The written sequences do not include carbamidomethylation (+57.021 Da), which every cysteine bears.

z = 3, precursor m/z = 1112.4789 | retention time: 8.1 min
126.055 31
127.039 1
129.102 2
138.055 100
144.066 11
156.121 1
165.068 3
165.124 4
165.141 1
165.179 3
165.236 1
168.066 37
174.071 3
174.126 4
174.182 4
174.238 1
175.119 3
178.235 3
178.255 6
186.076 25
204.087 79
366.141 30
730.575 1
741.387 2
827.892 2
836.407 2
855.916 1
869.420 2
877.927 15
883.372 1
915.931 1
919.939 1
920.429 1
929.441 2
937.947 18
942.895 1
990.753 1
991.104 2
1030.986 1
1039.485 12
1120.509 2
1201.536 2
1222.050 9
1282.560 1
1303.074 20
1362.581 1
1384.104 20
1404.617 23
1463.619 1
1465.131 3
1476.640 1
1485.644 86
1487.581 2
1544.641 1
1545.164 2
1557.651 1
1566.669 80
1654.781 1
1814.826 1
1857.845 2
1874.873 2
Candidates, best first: no confident match
Precursor neutral mass: 3334.415 Da

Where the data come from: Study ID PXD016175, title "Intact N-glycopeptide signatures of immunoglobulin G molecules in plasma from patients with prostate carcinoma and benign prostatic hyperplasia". Species sampled: Homo sapiens. Experimental condition: material: blood plasma, purified IgG; clinical group: prostate carcinoma; extract: HILIC N-glycopeptide enrichment. Digestion: trypsin. Spectra were recorded on Orbitrap Fusion Lumos using HCD fragmentation.